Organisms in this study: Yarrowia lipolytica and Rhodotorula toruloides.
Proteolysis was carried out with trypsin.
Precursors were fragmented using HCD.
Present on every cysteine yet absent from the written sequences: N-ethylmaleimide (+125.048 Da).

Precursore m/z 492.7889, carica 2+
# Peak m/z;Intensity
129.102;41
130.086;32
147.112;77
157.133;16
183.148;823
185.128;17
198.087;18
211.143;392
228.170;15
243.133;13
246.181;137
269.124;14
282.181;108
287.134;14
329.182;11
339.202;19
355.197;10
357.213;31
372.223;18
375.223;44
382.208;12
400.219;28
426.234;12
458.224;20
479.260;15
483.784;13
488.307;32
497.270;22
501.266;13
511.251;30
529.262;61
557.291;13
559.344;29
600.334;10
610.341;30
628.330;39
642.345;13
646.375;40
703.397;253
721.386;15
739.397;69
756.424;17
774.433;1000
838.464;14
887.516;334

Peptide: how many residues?
Residues: 10.

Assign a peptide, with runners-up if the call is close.
PLAGSALEVK (secure)

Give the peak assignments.
774.433 y8, 183.148 a2, 211.143 b2, 887.516 y9, 703.397 y7, 246.181 y2, 282.181 b3, 147.112 y1, 739.397 b8, 375.223 y3, 129.102 y1-H2O, 646.375 y6, 488.307 y4, 130.086 y1-NH3, 357.213 y3-H2O, 559.344 y5, 497.270 b6, 339.202 b4, 756.424 y8-H2O, 185.128 internal-LA, 157.133 internal-LA-CO, 228.170 y2-H2O, 479.260 b6-H2O, 721.386 b8-H2O, 287.134 internal-AGSA, 838.464 b9, 483.784 precursor-H2O++, 243.133 internal-LE, 426.234 b5, 329.182 internal-LAGS

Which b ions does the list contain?
b2, b3, b4, b5, b6, b8 and b9.

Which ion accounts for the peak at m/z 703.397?
m/z 703.397 represents y7, namely the last 7 residues (GSALEVK), charge 1+.